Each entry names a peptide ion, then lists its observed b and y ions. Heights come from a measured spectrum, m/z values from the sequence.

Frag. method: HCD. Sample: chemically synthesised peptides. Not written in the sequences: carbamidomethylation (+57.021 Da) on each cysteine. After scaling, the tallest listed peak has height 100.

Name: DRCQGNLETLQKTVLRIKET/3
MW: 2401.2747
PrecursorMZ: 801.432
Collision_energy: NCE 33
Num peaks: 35
120.066 7 y1
272.135 7 b2
366.148 12 b6^2
377.203 11 y3
422.690 14 b7^2
432.166 2 b3
480.298 4 y8^2
487.211 13 b8^2
490.287 4 y4
537.735 20 b9^2
544.345 18 y9^2
560.225 12 b4
594.277 3 b10^2
608.375 4 y10^2
617.246 7 b5
646.388 14 y5
664.917 10 y11^2
715.440 10 y12^2
731.289 40 b6
759.472 29 y6
772.878 15 b13^2
844.373 30 b7
858.541 36 y7
957.005 12 b16^2
959.588 100 y8
973.416 46 b8
1013.547 5 b17^2
1074.463 36 b9
1077.594 11 b18^2
1087.683 54 y9
1187.547 21 b10
1215.742 26 y10
1315.606 16 b11
1328.826 4 y11
1429.874 4 y12

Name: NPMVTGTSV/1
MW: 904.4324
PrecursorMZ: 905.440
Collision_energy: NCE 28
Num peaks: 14
205.118 3 y2
212.103 47 b2
306.166 3 y3
343.143 100 b3
363.187 3 y4
442.212 92 b4
464.235 16 y5
543.260 37 b5
563.304 15 y6
600.281 14 b6
694.344 2 y7
701.329 24 b7
788.361 10 b8
791.397 23 y8

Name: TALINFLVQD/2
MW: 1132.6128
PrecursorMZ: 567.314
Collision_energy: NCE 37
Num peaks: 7
134.045 86 y1
173.092 100 b2
262.103 96 y2
286.176 86 b3
399.260 24 b4
513.303 21 b5
660.372 66 b6

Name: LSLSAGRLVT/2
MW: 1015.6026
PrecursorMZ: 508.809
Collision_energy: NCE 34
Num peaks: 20
120.066 8 y1
201.123 39 b2
219.134 2 y2
308.692 1 y6^2
314.207 1 b3
343.203 3 b7^2
352.208 1 y7^2
399.745 3 b8^2
401.239 2 b4
408.751 1 y8^2
472.277 1 b5
488.319 1 y4
545.341 24 y5
616.378 38 y6
685.399 11 b7
703.410 100 y7
798.483 9 b8
816.494 39 y8
897.552 3 b9
903.526 35 y9

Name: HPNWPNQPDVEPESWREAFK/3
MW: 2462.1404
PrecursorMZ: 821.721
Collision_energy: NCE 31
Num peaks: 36
147.113 15 y1
235.119 57 b2
294.181 9 y2
316.651 3 b5^2
349.162 5 b3
365.218 4 y3
373.672 11 b6^2
437.701 11 b7^2
462.240 5 y7^2
494.261 2 y4
535.241 34 b4
543.741 2 b9^2
575.288 79 y9^2
593.275 1 b10^2
639.809 6 y10^2
650.362 2 y5
689.344 10 y11^2
746.337 14 b6
795.383 21 y13^2
836.441 6 y6
874.395 39 b7
916.434 1 y15^2
923.473 19 y7
964.961 30 y16^2
1049.972 4 b17^2
1052.516 10 y8
1058.000 11 y17^2
1086.475 15 b9
1115.022 5 y18^2
1149.569 100 y9
1163.548 7 y19^2
1185.544 5 b10
1278.611 16 y10
1314.586 5 b11
1377.680 6 y11
1589.759 8 y13

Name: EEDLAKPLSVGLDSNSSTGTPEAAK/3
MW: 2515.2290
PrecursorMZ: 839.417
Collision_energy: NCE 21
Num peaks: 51
147.113 12 y1
218.150 17 y2
259.092 12 b2
289.187 14 y3
374.119 10 b3
487.203 10 b4
515.282 100 y5
531.757 5 y11^2
558.241 28 b5
570.301 11 b11^2
575.273 9 y12^2
616.330 19 y6
626.843 9 b12^2
632.786 9 y13^2
673.352 75 y7
684.356 29 b13^2
686.336 12 b6
689.328 7 y14^2
717.839 15 y15^2
727.872 26 b14^2
767.373 11 y16^2
774.399 72 y8
784.894 18 b15^2
810.889 15 y17^2
828.410 86 b16^2
861.431 81 y9
871.926 7 b17^2
896.472 14 b8
915.958 29 y19^2
922.450 10 b18^2
948.463 71 y10
950.960 3 b19^2
980.005 13 y20^2
983.504 17 b9
1001.484 26 b20^2
1015.524 13 y21^2
1062.506 30 y11
1072.066 6 y22^2
1082.573 27 b10
1114.532 9 b22^2
1129.579 14 y23^2
1139.594 18 b11
1149.538 28 y12
1150.050 6 b23^2
1185.569 8 b24^2
1252.678 16 b12
1264.565 30 y13
1367.705 19 b13
1434.671 9 y15
1454.737 4 b14
1568.780 3 b15

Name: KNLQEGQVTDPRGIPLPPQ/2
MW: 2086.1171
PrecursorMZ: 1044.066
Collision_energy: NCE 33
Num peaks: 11
147.076 12 y1
243.145 5 b2
244.129 46 y2
341.182 87 y3
356.229 4 b3
484.288 2 b4
551.319 2 y5
613.330 3 b5
768.910 3 b14^2
817.436 2 b15^2
974.578 100 y9

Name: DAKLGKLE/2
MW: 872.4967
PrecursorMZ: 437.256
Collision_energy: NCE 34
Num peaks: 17
148.060 100 y1
187.071 20 b2
243.140 5 b5^2
261.145 46 y2
307.187 3 b6^2
315.166 16 b3
344.224 71 y6^2
363.729 19 b7^2
379.742 51 y7^2
389.239 19 y3
428.250 42 b4
446.261 52 y4
485.272 11 b5
559.345 54 y5
613.367 12 b6
687.440 17 y6
758.477 1 y7

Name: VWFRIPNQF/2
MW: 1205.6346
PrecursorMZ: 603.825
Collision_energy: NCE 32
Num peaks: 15
166.086 35 y1
286.155 28 b2
294.145 5 y2
408.188 3 y3
505.241 15 y4
521.285 5 b8^2
589.325 39 b4
618.325 4 y5
702.409 31 b5
774.426 17 y6
799.461 3 b6
913.504 36 b7
921.494 100 y7
1041.563 12 b8
1107.573 19 y8

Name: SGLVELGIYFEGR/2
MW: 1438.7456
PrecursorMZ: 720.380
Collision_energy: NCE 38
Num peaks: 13
145.061 4 b2
175.119 63 y1
232.140 30 y2
258.145 79 b3
357.213 7 b4
486.256 4 b5
508.251 20 y4
671.315 36 y5
784.399 20 y6
841.420 100 y7
954.504 71 y8
1083.547 73 y9
1182.615 21 y10

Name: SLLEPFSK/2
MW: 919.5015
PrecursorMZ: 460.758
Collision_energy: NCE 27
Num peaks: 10
147.113 3 y1
201.123 42 b2
234.145 7 y2
314.207 7 b3
360.700 3 y6^2
381.213 2 y3
417.242 2 y7^2
478.266 61 y4
607.309 19 y5
720.393 100 y6

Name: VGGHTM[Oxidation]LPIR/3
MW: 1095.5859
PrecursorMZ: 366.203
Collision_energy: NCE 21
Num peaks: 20
157.097 2 b2
175.119 3 y1
193.132 2 y3^2
226.616 1 b5^2
288.203 1 y2
300.134 3 b6^2
323.191 1 y5^2
351.178 1 b4
356.676 1 b7^2
373.715 1 y6^2
385.256 15 y3
442.245 10 y7^2
461.744 2 b9^2
470.755 6 y8^2
498.340 4 y4
499.266 100 y9^2
599.261 3 b6
645.375 3 y5
712.345 1 b7
746.423 7 y6